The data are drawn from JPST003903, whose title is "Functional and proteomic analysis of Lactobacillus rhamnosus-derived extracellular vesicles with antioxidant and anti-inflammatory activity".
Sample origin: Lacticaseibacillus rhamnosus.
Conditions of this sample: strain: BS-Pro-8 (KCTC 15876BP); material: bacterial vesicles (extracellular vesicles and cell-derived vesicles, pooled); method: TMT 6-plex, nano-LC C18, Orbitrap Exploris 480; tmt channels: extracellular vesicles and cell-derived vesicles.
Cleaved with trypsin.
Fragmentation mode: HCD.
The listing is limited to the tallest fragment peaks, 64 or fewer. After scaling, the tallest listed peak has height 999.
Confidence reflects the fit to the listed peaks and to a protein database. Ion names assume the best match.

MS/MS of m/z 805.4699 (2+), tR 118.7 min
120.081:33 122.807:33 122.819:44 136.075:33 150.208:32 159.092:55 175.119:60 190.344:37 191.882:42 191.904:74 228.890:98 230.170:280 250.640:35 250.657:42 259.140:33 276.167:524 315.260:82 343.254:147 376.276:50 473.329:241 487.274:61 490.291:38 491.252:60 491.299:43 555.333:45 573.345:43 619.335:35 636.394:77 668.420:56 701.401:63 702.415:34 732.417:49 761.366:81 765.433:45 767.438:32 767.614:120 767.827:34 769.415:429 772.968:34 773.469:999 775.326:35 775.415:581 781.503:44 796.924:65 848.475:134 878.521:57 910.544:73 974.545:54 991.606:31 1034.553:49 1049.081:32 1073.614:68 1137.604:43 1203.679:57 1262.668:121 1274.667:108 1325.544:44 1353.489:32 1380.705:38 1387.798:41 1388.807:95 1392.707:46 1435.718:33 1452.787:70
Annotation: 376.276 [y1] | 473.329 [y2] | 636.394 [y3] | 765.433 [y4] | 878.521 [y5] | 991.606 [y6] | 343.254 [b1] | 490.291 [b2] | 619.335 [b3] | 732.417 [b4] | 974.545 [b6] | 1137.604 [b7] | 1203.679 [y8-CH4SO] | 555.333 [b3-CH4SO] | 668.420 [b4-CH4SO] | 781.503 [b5-CH4SO] | 910.544 [b6-CH4SO] | 1073.614 [b7-CH4SO] | 315.260 [a1] | 773.469 [precursor-CH4SO++] | 136.075 [immonium Y] | 230.170 [tag ion]
Matches: {"[TMT6plex]-LM[Oxidation]EIIEYPK[TMT6plex]": "near certain, 99%"}
Chemical formula: C69[13C]8H126N12[15N]2O20S
Explained intensity: 41%
Backbone bonds with an ion: 8 of 8
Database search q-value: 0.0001
Protein match: CTP synthase (pyrG, A0A0E3CKW0)
Location: 490-498
Residues the ladder does not order: none